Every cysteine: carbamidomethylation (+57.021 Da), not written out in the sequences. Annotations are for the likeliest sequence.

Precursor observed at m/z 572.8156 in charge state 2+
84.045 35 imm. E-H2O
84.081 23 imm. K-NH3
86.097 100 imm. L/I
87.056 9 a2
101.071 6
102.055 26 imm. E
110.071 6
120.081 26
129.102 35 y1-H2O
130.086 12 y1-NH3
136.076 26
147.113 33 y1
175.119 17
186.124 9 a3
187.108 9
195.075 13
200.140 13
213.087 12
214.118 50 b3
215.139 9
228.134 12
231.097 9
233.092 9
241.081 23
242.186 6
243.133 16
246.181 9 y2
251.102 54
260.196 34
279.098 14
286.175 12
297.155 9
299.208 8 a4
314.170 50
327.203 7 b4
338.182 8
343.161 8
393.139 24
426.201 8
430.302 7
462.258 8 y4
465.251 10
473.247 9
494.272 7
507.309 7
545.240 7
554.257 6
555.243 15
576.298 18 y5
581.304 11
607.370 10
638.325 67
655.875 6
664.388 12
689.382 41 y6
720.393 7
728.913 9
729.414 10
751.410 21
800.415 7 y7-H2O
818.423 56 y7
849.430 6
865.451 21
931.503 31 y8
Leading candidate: GGVLEINSEVK (0.99)
Modifications: none
Theoretical neutral mass: 1143.6136 Da
Precursor error: +2.7 ppm
Share of listed intensity explained: 43%
Bonds covered: 7 of 10
From protein: Uncharacterized protein (NEZAVI_LOCUS2566, A0A9P0E0N0)
Position in protein: 322-332
Observed mass: 1143.617 Da
Order not shown by the fragments: G1-V3, S8-E9

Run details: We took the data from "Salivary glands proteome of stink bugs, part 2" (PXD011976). Species sampled: Nezara viridula. Sample conditions: material: salivary glands; sex and stage: mature female; extract: soluble protein extract, trypsin digest. Digestion of the proteins employed trypsin. The instrument was Q Exactive Plus.